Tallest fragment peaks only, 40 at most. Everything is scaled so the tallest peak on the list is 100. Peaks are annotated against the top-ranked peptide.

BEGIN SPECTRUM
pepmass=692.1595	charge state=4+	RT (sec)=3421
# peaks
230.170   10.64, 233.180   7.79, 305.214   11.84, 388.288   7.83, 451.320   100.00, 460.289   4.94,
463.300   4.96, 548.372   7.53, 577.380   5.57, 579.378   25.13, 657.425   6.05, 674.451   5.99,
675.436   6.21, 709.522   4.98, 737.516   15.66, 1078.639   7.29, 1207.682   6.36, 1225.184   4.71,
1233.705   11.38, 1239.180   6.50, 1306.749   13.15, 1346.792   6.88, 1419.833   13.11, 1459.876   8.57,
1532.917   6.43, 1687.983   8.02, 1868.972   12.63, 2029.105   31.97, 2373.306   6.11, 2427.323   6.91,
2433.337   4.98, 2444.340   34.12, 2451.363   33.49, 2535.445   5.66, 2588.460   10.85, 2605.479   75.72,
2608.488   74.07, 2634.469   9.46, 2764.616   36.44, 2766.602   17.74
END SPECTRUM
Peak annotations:
451.320  y1 +K(+304.21)
548.372  y2 +P
1233.705  y7
1346.792  y8 +I
1459.876  y9 +L
1687.983  y11 +EV
2029.105  y14 +PED
737.516  b1 +(+304.21)-K(+304.21)
1078.639  b4 +PED
1207.682  b5 +E
1306.749  b6 +V
1419.833  b7 +L
1532.917  b8 +I
709.522  a1
305.214  whole tag
Leading candidate: (+304.21)-K(+304.21)PEDEVLIC(+57.02)IQQRPK(+304.21)
Conf.: firm
Molecular formula: C104[13C]21H212N26[15N]6O34S | Calculated mass: 2764.6091 Da | Error: -0.1 ppm | Bond coverage: 8 of 14 | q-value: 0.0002 | Organism: Rattus norvegicus | Measured neutral mass: 2764.609 Da | Stretches of unproven order: P2-D4, C9-R13

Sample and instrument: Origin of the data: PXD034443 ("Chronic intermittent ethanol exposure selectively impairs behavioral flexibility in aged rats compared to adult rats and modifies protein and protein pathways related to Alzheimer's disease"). Organism of origin: Rattus norvegicus. Sample conditions: material: hippocampus; time: aged (70 weeks old at start); tmt mix: ethanol gavage and water gavage rats; fraction: 6. Digest: trypsin. The data come from Q Exactive HF.